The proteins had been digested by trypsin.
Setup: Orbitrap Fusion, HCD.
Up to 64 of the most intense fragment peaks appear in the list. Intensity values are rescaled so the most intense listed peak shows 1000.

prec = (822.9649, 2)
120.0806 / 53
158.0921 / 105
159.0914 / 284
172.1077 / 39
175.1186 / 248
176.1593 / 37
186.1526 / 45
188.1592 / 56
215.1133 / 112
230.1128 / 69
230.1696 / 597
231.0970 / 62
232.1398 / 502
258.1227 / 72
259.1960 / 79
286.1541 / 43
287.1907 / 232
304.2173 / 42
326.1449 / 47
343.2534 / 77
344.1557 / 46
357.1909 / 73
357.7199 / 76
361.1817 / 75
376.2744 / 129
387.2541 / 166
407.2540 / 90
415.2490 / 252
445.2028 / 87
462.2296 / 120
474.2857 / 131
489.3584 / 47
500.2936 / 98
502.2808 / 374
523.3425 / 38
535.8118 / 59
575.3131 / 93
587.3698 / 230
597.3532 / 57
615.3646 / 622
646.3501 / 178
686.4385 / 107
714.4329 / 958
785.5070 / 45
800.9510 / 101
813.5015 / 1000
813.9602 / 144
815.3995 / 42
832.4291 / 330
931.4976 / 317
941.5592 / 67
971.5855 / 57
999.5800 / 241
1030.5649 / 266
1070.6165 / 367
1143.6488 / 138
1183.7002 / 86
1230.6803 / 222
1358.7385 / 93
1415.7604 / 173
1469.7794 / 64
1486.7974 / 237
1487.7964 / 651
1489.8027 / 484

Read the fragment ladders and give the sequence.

Charge 2+ and m/z 822.9649 put the neutral mass of the precursor at 1643.915 Da.

y-ion ladder, read starting at the C-terminus, from H2O plus a proton (19.018):
y1 175.1186: +156.1008 = R
y2 232.1398: +57.0212 = G
y3 361.1817: +129.0419 = E
y4 462.2296: +101.0479 = T
y5 575.3131: +113.0835 = L/I
y6 646.3501: +71.0370 = A
y7 832.4291: +186.0790 = W
y8 931.4976: +99.0685 = V
y9 1030.5649: +99.0673 = V
y10 1143.6488: +113.0839 = L/I
y11 1230.6803: +87.0315 = S
y12 1358.7385: +128.0582 = Q
Subtracting the last y ion from MH+: 286.18 = G with the terminal +229.16

b ladder (N-terminus first), start = proton (1.007):
b1 287.1907: +286.1834 = G with the terminal +229.16
b2 415.2490: +128.0583 = Q
b3 502.2808: +87.0318 = S
b4 615.3646: +113.0838 = L/I
b5 714.4329: +99.0683 = V
b6 813.5015: +99.0686 = V
b7 999.5800: +186.0785 = W
b8 1070.6165: +71.0365 = A
b9 1183.7002: +113.0837 = L/I

The match is [TMT6plex]-GQSLVVWAITEGR (calculated mass 1643.920 Da). The masses do not tell L from I, so that choice is not read from the ladders.

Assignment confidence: 99%
Annotation: 158.0921 = y1-NH3 | 159.0914 = Imm-W | 175.1186 = y1 | 215.1133 = y2-NH3 | 230.1696 = whole tag | 231.0970 = TE internal | 232.1398 = y2 | 258.1227 = WA internal | 259.1960 = a1 | 286.1541 = VW internal | 287.1907 = b1 | 344.1557 = y3-NH3 | 357.1909 = VWA internal | 361.1817 = y3 | 387.2541 = a2 | 415.2490 = b2 | 445.2028 = y4-NH3 | 462.2296 = y4 | 474.2857 = a3 | 502.2808 = b3 | 575.3131 = y5 | 587.3698 = a4 | 597.3532 = b4-H2O | 615.3646 = b4 | 646.3501 = y6 | 686.4385 = a5 | 714.4329 = b5 | 785.5070 = a6 | 813.5015 = b6 | 813.9602 = precursor-H2O++ | 815.3995 = y7-NH3 | 832.4291 = y7 | 931.4976 = y8 | 971.5855 = a7 | 999.5800 = b7 | 1030.5649 = y9 | 1070.6165 = b8 | 1143.6488 = y10 | 1183.7002 = b9 | 1230.6803 = y11 | 1358.7385 = y12